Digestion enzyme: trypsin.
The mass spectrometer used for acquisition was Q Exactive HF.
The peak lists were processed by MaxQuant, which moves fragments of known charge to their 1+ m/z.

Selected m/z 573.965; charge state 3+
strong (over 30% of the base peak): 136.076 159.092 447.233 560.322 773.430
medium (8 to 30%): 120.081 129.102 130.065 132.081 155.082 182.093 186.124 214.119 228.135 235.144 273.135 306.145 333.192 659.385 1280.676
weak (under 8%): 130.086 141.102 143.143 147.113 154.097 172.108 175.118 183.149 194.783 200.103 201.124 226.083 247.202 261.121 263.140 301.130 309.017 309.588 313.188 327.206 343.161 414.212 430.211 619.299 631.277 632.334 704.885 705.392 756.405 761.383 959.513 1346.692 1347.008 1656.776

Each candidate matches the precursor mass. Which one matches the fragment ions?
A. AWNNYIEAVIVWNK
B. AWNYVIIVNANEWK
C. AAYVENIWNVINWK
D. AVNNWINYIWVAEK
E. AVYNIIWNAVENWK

Choice C, AAYVENIWNVINWK. The matched b and y ions number 3 for A, 2 for B, 9 for C, 2 for D and 3 for E.

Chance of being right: 99%
Annotated peaks:
- 129.102: y1-H2O
- 130.086: y1-NH3
- 136.076: Imm-Y
- 147.113: y1
- 159.092: Imm-W
- 186.124: NV-CO internal
- 214.119: NV internal
- 228.135: NI internal
- 235.144: YV-CO internal
- 263.140: YV internal
- 273.135: WN-CO internal
- 301.130: WN internal
- 306.145: b3
- 333.192: y2
- 343.161: VEN internal
- 414.212: NIW internal
- 430.211: y3-NH3
- 447.233: y3
- 560.322: y4
- 631.277: b6-NH3
- 659.385: y5
- 756.405: y6-NH3
- 761.383: b7
- 773.430: y6
- 959.513: y7